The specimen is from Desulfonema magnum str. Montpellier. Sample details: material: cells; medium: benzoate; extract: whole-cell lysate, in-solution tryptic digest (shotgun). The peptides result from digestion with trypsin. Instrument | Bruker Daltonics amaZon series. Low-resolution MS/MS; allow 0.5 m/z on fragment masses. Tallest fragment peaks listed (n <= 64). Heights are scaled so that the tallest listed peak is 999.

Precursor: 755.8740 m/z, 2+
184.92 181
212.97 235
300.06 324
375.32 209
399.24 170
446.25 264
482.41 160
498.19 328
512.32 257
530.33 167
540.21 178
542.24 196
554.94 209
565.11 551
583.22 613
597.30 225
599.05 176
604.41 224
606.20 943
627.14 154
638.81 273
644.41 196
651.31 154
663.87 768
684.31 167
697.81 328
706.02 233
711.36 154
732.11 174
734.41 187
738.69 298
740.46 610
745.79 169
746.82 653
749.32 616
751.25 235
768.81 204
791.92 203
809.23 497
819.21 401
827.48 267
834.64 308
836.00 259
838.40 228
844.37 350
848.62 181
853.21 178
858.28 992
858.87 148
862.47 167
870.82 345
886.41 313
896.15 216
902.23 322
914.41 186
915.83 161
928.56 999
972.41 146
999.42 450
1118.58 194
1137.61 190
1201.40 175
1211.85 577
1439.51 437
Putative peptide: SPDPDAPFSGFVFK [high, 99%]
Formula: C72H99N15O21
Calculated monoisotopic mass: 1509.7140 Da
Bonds covered: 8 of 13
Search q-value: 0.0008
Taxon: Desulfonema magnum
Peak assignments: 540.21 y4 | 597.30 y5 | 684.31 y6 | 928.56 y8 | 999.42 y9 | 1211.85 y11 | 606.20 y11^2+ | 663.87 y12^2+ | 184.92 b2 | 300.06 b3 | 512.32 b5 | 583.22 b6 | 827.48 b8 | 914.41 b9 | 1118.58 b11 | 375.32 y3-18 | 565.11 b6-18 | 746.82 prec-18^2+